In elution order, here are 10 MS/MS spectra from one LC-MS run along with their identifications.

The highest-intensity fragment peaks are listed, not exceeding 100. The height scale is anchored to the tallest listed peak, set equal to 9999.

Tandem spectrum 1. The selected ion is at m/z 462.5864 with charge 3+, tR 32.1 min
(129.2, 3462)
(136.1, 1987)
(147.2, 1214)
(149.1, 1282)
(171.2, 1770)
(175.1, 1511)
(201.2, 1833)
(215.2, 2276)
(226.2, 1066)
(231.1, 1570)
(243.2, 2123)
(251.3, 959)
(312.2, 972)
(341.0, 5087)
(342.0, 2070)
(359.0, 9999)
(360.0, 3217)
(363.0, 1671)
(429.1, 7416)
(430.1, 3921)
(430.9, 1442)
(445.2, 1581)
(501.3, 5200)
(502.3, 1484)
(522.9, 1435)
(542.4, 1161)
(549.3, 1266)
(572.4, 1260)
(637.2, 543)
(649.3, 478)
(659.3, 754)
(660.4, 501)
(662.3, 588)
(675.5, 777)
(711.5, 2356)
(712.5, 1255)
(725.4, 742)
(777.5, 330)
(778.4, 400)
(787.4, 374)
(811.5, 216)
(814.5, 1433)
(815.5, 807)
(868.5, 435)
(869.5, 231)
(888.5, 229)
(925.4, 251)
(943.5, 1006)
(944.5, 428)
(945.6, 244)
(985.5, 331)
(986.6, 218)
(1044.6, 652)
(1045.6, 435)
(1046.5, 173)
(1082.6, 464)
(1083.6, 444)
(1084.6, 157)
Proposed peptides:
  IEVTECPIPTKR	confident, 99%
Identified fragments:
175.1	y1
215.2	a2
243.2	b2
251.3	y4^2
501.3	y4
502.3	y4 isotope
522.9	y9^2
542.4	b10^2
572.4	y10^2 or b5
711.5	y6
712.5	y6 isotope
814.5	y7
815.5	y7 isotope
943.5	y8
944.5	y8 isotope
1044.6	y9
1045.6	y9 isotope
1083.6	b10
1084.6	b10 isotope

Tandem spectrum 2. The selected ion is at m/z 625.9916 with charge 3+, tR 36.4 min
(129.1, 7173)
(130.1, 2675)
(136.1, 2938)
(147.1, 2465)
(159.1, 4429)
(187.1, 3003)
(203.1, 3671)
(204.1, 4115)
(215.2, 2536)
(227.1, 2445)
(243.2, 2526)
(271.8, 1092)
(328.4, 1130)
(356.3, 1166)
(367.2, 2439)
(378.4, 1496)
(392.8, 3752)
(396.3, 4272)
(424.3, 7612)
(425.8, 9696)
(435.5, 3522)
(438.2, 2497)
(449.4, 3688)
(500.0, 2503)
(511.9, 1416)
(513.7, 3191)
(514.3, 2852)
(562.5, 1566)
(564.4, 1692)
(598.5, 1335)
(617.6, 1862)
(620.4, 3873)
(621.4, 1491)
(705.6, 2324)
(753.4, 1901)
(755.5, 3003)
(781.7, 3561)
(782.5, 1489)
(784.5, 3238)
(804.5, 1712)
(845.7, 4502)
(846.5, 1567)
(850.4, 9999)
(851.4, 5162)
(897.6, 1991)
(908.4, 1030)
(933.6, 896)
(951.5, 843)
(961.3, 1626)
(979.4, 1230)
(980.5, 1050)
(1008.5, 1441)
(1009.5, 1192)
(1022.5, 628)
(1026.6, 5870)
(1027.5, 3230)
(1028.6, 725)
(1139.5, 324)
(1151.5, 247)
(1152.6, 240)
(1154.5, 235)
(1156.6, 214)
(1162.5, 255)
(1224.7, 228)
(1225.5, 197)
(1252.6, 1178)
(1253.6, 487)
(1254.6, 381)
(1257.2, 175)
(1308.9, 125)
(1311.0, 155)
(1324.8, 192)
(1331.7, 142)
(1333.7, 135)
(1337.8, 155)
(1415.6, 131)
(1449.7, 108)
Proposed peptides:
  GEKARLEIEPEWAYGK	confident, 99%
Identified fragments:
129.1	y1-18
136.1	imm. Y
147.1	y1
159.1	imm. W
187.1	b2
204.1	y2
271.8	b5^2
328.4	b6^2
367.2	y3
392.8	b7^2
425.8	y7^2
438.2	y4
449.4	b8^2
513.7	b9^2
562.5	b10^2
620.4	precursor-18^3
753.4	y6
755.5	b13^2
781.7	y13^2
784.5	b7
845.7	y14^2
850.4	y7
851.4	y7 isotope
897.6	b8
979.4	y8
1026.6	b9
1027.5	b9 isotope
1224.7	a11
1252.6	b11
1253.6	b11 isotope

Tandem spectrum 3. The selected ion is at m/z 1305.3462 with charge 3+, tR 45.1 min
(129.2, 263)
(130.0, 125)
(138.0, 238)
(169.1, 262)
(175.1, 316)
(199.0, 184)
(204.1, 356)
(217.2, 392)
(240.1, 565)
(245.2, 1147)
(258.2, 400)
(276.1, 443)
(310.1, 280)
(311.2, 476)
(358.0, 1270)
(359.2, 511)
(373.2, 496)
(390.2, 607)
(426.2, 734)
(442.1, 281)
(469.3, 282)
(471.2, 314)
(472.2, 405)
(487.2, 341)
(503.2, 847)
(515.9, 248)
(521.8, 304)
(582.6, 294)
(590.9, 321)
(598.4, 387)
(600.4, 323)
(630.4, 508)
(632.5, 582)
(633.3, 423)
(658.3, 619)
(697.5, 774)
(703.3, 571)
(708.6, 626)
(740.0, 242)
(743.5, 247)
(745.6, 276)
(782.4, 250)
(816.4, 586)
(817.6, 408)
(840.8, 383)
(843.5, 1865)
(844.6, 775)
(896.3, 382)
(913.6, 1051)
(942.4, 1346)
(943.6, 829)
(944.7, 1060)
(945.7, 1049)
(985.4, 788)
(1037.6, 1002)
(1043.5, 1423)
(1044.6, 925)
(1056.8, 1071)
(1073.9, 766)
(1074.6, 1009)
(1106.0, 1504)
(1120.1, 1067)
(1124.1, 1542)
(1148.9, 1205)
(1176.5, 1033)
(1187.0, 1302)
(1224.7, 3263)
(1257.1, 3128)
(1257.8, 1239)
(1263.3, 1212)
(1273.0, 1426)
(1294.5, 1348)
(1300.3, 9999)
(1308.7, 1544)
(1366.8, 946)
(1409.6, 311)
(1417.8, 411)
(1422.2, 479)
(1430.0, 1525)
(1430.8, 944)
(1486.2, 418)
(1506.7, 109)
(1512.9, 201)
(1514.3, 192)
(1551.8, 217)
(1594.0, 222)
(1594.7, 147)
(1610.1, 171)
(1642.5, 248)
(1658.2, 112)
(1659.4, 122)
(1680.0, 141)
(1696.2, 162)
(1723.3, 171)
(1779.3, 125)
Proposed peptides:
  LMLLEKDVNPGAKEETPGQRPVVTETHQLAELNEK	confident, 99%
Identified fragments:
129.2	y1-18
217.2	a2
245.2	b2
258.2	y2-18
276.1	y2
358.0	b3
373.2	y3-17
390.2	y3
471.2	b4
503.2	y4
600.4	b5
632.5	y5
703.3	y6
816.4	y7
843.5	b7
844.6	b7 isotope
942.4	b8
943.6	b8 isotope
944.7	y8
1056.8	b9
1073.9	y19^2
1106.0	y30^3
1124.1	y20^2
1148.9	y31^3
1257.1	b34^3
1366.8	b25^2
1430.0	y26^2

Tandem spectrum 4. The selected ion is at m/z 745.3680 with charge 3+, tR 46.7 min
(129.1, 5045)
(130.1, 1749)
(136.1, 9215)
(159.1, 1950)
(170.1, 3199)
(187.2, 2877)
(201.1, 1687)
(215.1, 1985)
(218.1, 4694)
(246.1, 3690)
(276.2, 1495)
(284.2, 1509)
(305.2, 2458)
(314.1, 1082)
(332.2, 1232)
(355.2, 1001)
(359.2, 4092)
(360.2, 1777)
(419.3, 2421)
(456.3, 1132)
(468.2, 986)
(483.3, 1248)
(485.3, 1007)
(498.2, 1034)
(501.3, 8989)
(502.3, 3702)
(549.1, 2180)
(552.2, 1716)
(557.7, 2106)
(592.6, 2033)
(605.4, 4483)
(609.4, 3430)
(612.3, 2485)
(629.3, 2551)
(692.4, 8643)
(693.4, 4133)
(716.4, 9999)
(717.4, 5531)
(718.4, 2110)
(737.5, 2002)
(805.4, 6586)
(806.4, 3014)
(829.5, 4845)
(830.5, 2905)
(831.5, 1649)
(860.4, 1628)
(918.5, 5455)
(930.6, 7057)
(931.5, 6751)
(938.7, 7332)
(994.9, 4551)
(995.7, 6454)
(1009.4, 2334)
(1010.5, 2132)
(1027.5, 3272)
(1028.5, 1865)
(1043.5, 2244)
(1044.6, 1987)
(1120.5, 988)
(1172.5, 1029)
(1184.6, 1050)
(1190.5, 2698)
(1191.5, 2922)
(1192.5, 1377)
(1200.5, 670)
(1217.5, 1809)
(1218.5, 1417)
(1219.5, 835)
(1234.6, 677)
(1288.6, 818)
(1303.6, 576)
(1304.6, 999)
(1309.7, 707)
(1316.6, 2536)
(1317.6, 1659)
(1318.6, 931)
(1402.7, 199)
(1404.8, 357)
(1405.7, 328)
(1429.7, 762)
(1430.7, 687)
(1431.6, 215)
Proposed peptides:
  NMIIDRENQCVIISGESGAGK	confident, 99%
Identified fragments:
129.1	y1-18
187.2	y2-17
218.1	a2
246.1	b2
332.2	y4
359.2	b3
419.3	y5
557.7	b9^2
605.4	y7
609.4	b10^2
692.4	y8
693.4	y8 isotope
737.5	y15-18^2
805.4	y9
806.4	y9 isotope
918.5	y10
938.7	y18^2
994.9	y19^2
1120.5	y12
1200.5	b10-17
1217.5	b10
1218.5	b10 isotope
1316.6	b11
1317.6	b11 isotope
1429.7	b12
1430.7	b12 isotope

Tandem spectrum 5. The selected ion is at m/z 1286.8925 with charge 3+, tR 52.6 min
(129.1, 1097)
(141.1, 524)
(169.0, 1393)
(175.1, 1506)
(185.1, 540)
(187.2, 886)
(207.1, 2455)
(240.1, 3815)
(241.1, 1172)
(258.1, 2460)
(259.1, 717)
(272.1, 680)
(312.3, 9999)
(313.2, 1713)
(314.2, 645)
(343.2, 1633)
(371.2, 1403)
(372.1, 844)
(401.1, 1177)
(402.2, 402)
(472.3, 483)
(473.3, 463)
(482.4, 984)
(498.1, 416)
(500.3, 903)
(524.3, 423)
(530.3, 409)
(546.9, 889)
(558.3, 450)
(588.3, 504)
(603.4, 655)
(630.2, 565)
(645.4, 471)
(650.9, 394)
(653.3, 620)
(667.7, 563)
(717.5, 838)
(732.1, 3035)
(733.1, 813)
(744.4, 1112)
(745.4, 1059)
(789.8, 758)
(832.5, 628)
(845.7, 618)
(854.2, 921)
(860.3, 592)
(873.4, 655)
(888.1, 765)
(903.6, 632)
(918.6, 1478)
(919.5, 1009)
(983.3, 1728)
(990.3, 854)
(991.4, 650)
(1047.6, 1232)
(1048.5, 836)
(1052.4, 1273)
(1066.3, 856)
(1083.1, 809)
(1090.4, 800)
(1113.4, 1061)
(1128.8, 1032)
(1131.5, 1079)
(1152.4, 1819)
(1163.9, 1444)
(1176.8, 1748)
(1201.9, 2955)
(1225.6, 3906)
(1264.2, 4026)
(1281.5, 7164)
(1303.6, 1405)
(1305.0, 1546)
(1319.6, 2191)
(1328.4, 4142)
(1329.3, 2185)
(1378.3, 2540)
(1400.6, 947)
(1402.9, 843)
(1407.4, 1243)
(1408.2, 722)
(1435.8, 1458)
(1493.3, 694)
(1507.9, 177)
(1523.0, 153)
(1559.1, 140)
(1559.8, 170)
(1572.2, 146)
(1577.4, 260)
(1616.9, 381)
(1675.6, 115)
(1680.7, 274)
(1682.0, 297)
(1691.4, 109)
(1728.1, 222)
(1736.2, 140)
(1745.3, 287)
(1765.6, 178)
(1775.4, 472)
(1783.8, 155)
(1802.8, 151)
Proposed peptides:
  VSALEEDMDDVESSEEEEEEDEKLERVPSPDHR	confident, 99%
Identified fragments:
169.0	b2-18
175.1	y1
187.2	b2
240.1	b3-18
258.1	b3
312.3	y2
343.2	a4
371.2	b4
472.3	a5
482.4	y8^2 or b5-18
500.3	b5
524.3	y4
546.9	y9^2
603.4	y10^2
732.1	y12^2
744.4	b7
854.2	y14^2
918.6	y15^2
983.3	y16^2
990.3	b9
991.4	b9 isotope
1047.6	y17^2
1176.8	y19^2
1328.4	y22^2
1680.7	y28^2
1765.6	b16

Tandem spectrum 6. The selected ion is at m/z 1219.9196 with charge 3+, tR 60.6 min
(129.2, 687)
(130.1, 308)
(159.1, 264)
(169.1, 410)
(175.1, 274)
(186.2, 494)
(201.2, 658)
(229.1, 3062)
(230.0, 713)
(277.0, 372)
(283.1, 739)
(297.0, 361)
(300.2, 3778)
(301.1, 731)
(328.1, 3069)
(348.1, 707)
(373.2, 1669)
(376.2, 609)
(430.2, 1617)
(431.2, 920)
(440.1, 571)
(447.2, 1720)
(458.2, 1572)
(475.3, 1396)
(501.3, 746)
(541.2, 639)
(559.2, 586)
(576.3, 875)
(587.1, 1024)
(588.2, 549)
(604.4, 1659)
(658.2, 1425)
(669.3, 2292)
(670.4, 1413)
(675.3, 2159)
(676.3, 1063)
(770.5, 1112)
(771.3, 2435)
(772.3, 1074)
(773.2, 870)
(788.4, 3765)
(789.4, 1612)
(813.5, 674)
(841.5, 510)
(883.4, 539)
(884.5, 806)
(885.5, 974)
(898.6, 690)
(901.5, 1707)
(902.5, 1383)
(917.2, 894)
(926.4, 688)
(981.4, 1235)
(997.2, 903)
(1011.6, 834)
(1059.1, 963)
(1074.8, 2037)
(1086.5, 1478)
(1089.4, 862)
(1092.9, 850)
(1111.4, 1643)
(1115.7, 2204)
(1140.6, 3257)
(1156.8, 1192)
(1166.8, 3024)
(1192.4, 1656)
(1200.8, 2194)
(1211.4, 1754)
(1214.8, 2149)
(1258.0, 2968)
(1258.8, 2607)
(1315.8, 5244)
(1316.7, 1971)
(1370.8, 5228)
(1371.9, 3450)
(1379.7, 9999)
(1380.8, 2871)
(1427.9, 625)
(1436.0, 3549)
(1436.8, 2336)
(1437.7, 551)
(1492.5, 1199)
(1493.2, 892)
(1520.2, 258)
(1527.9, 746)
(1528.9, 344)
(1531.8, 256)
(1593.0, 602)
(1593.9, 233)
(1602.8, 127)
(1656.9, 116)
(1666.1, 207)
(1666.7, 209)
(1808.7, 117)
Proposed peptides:
  GGNVFEALIQDDSEEEEEEEENRVLKPAKPEK	fairly confident, 90%
Identified fragments:
229.1	b3
300.2	a4
328.1	b4
373.2	y3
447.2	a5
458.2	b5-17
475.3	b5
501.3	y4
576.3	a6
587.1	b6-17
604.4	b6
658.2	b7-17
669.3	y6
675.3	b7
676.3	b7 isotope
771.3	b8-17 or y19^3
788.4	b8
789.4	b8 isotope
883.4	b9-18
884.5	b9-17
898.6	y15^2
901.5	b9
997.2	b26^3
1011.6	b10-18
1156.8	y19^2
1258.0	y21^2
1436.0	y24^2
1492.5	y25^2
1527.9	y26^2
1666.1	y28^2

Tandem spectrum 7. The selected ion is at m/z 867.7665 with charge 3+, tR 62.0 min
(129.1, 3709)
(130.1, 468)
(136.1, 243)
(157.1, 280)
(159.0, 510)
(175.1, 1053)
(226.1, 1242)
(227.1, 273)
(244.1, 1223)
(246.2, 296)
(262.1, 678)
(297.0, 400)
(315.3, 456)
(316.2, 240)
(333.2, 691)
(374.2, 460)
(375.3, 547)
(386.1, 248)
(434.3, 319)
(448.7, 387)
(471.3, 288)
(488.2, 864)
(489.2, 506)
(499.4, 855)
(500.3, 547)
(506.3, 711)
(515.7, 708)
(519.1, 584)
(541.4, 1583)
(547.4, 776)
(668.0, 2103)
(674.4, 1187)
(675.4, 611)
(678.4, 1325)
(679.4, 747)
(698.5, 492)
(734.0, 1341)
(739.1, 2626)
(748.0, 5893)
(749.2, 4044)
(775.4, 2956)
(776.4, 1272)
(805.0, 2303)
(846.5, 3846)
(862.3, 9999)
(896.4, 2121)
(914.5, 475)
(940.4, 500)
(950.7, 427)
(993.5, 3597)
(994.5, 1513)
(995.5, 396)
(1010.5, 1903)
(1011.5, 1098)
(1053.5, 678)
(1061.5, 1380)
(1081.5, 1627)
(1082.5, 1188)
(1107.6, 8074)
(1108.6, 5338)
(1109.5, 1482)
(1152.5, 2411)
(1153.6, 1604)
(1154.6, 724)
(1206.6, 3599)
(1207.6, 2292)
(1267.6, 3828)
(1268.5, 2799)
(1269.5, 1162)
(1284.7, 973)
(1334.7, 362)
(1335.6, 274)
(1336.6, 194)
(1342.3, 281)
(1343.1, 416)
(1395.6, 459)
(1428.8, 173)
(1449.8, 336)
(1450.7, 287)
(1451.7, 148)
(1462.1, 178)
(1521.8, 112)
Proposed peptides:
  RYNIMAFNAADKVNFATWNQAR	confident, 99%
Identified fragments:
129.1	a1
136.1	imm. Y
157.1	y1-18
159.0	imm. W
175.1	y1
246.2	y2
374.2	y3
375.3	b6^2
434.3	b3
448.7	b7^2
471.3	y4-17
488.2	y4
541.4	b9^2
547.4	b4
668.0	y11^2
674.4	y5
675.4	y5 isotope
678.4	b5
679.4	b5 isotope
698.5	b12^2
739.1	b13-18^2
748.0	b13^2
775.4	y6
776.4	y6 isotope
805.0	b14^2
846.5	y7
896.4	b7
993.5	y8
994.5	y8 isotope
1010.5	b8
1011.5	b8 isotope
1053.5	a9
1081.5	b9
1082.5	b9 isotope
1107.6	y9
1108.6	y9 isotope
1152.5	b10
1153.6	b10 isotope
1206.6	y10
1207.6	y10 isotope
1267.6	b11
1268.5	b11 isotope
1334.7	y11
1335.6	y11 isotope
1395.6	b12
1449.8	y12
1450.7	y12 isotope

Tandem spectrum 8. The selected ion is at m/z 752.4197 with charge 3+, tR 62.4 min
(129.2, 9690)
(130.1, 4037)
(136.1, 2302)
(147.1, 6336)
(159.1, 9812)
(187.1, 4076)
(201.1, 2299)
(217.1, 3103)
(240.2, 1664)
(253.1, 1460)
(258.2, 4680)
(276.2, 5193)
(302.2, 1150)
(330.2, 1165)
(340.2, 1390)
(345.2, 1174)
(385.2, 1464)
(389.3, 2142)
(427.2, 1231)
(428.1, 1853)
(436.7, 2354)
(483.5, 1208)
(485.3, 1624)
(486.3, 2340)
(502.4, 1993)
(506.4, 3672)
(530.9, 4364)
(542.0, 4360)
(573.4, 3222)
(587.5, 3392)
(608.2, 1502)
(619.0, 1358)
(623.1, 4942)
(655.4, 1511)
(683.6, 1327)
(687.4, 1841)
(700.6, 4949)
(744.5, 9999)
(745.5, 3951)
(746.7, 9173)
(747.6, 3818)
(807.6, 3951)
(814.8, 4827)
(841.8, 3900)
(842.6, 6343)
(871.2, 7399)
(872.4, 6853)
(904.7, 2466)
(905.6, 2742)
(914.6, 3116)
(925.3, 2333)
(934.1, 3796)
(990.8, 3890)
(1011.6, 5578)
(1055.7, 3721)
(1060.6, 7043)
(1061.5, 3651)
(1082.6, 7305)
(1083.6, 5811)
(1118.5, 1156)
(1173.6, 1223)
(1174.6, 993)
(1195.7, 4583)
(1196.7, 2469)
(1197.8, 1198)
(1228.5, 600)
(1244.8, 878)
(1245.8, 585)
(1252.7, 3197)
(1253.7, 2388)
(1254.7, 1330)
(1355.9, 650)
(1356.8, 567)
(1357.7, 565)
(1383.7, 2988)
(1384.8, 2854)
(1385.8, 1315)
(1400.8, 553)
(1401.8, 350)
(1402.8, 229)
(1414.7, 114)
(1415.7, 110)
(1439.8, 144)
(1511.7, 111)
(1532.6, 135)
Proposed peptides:
  LSVLRAELEALGMKGNPSLEK	confident, 99%
Identified fragments:
129.2	y1-18
147.1	y1
201.1	b2
276.2	y2
385.2	b7^2 or a4
389.3	y3
436.7	y8^2
502.4	y9^2
506.4	b9^2
530.9	y10^2
542.0	b10^2
573.4	y5
587.5	y11^2
623.1	y12^2
683.6	b13-18^2
687.4	y6
744.5	y7
745.5	y7 isotope
746.7	precursor-18^3
841.8	b16^2
934.1	b18^2
990.8	b19^2
1011.6	b9
1060.6	y10
1061.5	y10 isotope
1082.6	b10
1083.6	b10 isotope
1173.6	y11
1174.6	y11 isotope
1195.7	b11
1196.7	b11 isotope
1244.8	y12
1245.8	y12 isotope
1252.7	b12
1253.7	b12 isotope
1383.7	b13
1384.8	b13 isotope

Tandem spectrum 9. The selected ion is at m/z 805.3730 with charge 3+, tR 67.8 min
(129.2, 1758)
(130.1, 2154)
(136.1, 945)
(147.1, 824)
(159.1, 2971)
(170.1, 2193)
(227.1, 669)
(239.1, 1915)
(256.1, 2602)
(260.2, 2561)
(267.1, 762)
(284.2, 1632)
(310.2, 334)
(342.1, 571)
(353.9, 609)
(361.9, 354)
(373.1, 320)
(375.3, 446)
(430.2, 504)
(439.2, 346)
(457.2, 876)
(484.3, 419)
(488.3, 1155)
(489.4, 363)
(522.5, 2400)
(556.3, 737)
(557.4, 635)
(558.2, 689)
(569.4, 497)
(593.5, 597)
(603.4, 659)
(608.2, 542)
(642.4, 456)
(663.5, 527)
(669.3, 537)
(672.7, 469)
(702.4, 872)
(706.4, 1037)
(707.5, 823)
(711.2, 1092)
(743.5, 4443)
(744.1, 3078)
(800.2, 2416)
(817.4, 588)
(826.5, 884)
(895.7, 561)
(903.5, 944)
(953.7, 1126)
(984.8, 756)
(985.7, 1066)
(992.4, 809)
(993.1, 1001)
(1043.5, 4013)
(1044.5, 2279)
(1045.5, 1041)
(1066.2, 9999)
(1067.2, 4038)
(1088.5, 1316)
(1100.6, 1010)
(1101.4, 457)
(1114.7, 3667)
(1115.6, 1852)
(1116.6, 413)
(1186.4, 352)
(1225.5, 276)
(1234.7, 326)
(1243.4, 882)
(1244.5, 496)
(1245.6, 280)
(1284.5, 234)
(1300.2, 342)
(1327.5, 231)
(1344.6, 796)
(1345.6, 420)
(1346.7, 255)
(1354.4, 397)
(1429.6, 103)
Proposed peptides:
  WPPEDDVCKTEAPEDVDLDLK	confident, 99%
Identified fragments:
129.2	y1-18
130.1	y1-17
147.1	y1
159.1	imm. W
256.1	a2
260.2	y2
284.2	b2
375.3	y3
488.3	y4
489.4	y4 isotope
522.5	y9^2
603.4	y5
702.4	y6
711.2	y19^3
743.5	y20^3
817.4	y7
895.7	y16^2
1043.5	y9
1044.5	y9 isotope
1066.2	y19^2
1114.7	y20^2 or y10
1344.6	y12
1345.6	y12 isotope

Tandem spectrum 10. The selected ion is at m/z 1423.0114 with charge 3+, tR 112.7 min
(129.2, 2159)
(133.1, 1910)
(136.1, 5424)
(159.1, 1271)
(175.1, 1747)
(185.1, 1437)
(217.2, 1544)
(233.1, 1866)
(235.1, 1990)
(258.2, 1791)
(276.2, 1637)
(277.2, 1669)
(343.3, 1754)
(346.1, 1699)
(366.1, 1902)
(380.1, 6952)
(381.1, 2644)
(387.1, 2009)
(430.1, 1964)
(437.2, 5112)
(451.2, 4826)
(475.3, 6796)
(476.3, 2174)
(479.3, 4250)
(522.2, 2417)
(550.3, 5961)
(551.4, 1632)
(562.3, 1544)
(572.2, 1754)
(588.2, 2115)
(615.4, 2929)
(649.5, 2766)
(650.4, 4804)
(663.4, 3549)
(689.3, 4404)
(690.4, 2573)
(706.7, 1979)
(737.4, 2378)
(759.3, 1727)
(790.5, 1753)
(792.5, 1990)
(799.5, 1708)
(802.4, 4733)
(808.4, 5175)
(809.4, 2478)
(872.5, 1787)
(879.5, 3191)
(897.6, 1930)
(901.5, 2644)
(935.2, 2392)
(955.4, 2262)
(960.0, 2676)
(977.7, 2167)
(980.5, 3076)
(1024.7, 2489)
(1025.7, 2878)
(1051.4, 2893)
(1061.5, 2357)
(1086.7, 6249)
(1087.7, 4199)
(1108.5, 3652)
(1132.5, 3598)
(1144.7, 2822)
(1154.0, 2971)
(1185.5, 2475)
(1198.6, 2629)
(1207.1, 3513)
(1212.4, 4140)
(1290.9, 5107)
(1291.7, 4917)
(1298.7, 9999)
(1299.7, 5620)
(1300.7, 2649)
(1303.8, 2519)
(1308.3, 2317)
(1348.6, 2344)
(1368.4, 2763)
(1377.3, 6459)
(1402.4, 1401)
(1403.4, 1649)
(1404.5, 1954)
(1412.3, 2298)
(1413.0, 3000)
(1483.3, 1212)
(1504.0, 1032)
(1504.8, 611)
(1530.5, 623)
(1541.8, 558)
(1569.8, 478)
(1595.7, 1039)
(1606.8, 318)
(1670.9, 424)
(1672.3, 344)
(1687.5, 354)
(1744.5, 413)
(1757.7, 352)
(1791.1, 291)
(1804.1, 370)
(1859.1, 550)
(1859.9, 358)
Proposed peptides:
  LCYVALDFENEM(ox)ATAASSSSLEKSYELPDGQVITIGNER	confident, 99%
Identified fragments:
136.1	imm. Y
175.1	y1
217.2	b2
380.1	b3
451.2	y8^2 or a4
475.3	y4
476.3	y4 isotope
479.3	b4
550.3	b5
551.4	b5 isotope
588.2	y5
663.4	b6
689.3	y6
690.4	y6 isotope
706.7	y13^2
802.4	y7
808.4	y22^3
901.5	y8
960.0	y17^2
1024.7	y18^2
1086.7	y10
1087.7	y10 isotope
1290.9	y24^2
1298.7	y12
1299.7	y12 isotope
1403.4	y27-18^2
1412.3	y27^2
1791.1	y16

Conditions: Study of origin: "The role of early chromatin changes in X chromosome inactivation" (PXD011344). Derived from Mus musculus. Sample conditions: strain: TX1072 female embryonic stem cell line or derived clone; material: embryonic stem cell nuclear extract; extract: anti-FLAG immunoprecipitation, on-bead digest. The proteins had been digested by trypsin. Run on Orbitrap Fusion, fragmented with HCD. Fragments were measured at unit resolution, so match them within 0.5 m/z.